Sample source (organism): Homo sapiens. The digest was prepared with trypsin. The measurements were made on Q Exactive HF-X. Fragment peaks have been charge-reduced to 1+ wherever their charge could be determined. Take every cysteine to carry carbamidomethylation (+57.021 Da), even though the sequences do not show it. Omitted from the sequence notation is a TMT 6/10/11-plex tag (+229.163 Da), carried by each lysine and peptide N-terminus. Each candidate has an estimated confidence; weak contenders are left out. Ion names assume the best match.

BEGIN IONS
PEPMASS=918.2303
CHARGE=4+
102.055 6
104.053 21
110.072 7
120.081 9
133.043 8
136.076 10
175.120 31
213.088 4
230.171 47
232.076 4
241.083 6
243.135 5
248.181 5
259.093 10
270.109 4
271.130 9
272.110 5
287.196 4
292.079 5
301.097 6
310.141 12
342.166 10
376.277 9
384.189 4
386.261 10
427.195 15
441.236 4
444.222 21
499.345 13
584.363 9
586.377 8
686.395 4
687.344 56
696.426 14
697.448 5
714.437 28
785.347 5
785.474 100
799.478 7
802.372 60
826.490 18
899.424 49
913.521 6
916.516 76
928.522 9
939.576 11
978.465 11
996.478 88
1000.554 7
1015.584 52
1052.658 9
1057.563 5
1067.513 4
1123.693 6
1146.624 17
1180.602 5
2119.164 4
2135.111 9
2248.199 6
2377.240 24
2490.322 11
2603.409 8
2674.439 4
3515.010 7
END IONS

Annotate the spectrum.
| m/z | ion |
|---|---|
| 175.120 | y1 |
| 444.222 | y4 |
| 687.344 | y7 |
| 802.372 | y8 |
| 899.424 | y9 |
| 996.478 | y10 |
| 1067.513 | y11 |
| 1180.602 | y12 |
| 2119.164 | y18 |
| 287.196 | b1 |
| 386.261 | b2 |
| 499.345 | b3 |
| 586.377 | b4 |
| 714.437 | b5 |
| 785.474 | b6 |
| 916.516 | b7 |
| 1015.584 | b8 |
| 1146.624 | b9 |
| 2135.111 | b16 |
| 2248.199 | b17 |
| 2377.240 | b18 |
| 2490.322 | b19 |
| 2603.409 | b20 |
| 2674.439 | b21 |
| 427.195 | y4-17 |
| 785.347 | y8-17 |
| 978.465 | y10-18 |
| 696.426 | b5-18 |
| 213.088 | PN(deam) internal |
| 232.076 | CA internal |
| 243.135 | IE internal |
| 270.109 | PN(deam)G internal |
| 292.079 | MC internal |
| 310.141 | PPN(deam) internal |
| 584.363 | PEK internal |
| 697.448 | PEKI internal |
| 826.490 | PEKIE internal |
| 939.576 | PEKIEI internal |
| 102.055 | immonium E |
| 104.053 | immonium M |
| 133.043 | immonium C(cam) |
| 230.171 | cleaved tag |

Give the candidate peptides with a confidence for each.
{"GVLSQAMVMCASSPEKIEILAPPN(deam)GSVPGDR": "secure, 99%"}

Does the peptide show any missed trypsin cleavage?
Total missed: 1 (after K16).

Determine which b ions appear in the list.
b1, b2, b3, b4, b5, b6, b7, b8, b9, b16, b17, b18, b19, b20 and b21.

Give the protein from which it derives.
Aminoacyl tRNA synthase complex-interacting multifunctional protein 1 (AIMP1, Q12904), residues 220 to 250.